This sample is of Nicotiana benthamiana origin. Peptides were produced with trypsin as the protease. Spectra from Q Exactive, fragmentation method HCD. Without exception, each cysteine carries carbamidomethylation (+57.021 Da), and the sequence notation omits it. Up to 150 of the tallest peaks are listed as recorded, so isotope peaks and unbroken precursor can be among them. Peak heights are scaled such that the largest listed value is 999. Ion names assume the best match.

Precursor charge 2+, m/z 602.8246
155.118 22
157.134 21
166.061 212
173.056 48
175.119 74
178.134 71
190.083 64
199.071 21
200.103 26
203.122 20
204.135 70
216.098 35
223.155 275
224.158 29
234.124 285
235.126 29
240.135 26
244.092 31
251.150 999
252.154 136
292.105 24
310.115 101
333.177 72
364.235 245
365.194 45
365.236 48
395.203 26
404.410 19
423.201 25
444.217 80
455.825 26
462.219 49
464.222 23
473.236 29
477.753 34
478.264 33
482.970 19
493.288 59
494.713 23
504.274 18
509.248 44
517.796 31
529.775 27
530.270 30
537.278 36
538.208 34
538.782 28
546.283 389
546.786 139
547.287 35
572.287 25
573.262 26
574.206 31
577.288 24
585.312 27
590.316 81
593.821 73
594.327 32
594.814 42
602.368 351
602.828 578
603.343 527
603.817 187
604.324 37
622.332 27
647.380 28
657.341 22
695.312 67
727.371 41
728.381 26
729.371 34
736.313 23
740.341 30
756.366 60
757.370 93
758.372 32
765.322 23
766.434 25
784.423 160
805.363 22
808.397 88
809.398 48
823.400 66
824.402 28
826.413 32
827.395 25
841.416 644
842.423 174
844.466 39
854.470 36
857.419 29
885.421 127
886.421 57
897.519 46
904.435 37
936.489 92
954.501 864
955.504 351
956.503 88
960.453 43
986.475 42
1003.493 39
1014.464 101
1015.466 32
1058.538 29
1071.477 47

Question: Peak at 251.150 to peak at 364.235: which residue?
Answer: Gap: 113.085 | Match: leucine or isoleucine (L/I) | Residue mass: 113.084

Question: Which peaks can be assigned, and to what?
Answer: 333.177 is y3, 462.219 is y4, 590.316 is y5, 727.371 is y6, 841.416 is y8, 954.501 is y9, 477.753 is y9++, 546.283 is y10++, 251.150 is b2, 364.235 is b3, 1058.538 is b10, 529.775 is b10++, 823.400 is y8-H2O, 936.489 is y9-H2O, 537.278 is y10-H2O++, 854.470 is b8-H2O, 223.155 is a2, 593.821 is prec-H2O++, 602.828 is prec++, 365.194 is int. HIGG, 395.203 is int. HKE, 224.158 is a2 isotope, 252.154 is b2 isotope, 365.236 is b3 isotope, 546.786 is y10++ isotope, 547.287 is y10++ 2nd isotope, 594.327 is prec-H2O++ isotope, 728.381 is y6 isotope, 824.402 is y8-H2O isotope, 842.423 is y8 isotope, 955.504 is y9 isotope, 956.503 is y9 2nd isotope

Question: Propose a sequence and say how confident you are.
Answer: LHIGGHKEGEK, 99%

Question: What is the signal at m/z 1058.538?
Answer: Identity of m/z 1058.538: b10 - the first 10 residues (LHIGGHKEGE), charge 1+.

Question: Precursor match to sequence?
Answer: From the calculated m/z, 602.8253, an error of -1.1 ppm follows.

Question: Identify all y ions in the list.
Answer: y3, y4, y5, y6, y8, y9 and y10.

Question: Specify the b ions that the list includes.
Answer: b2, b3 and b10.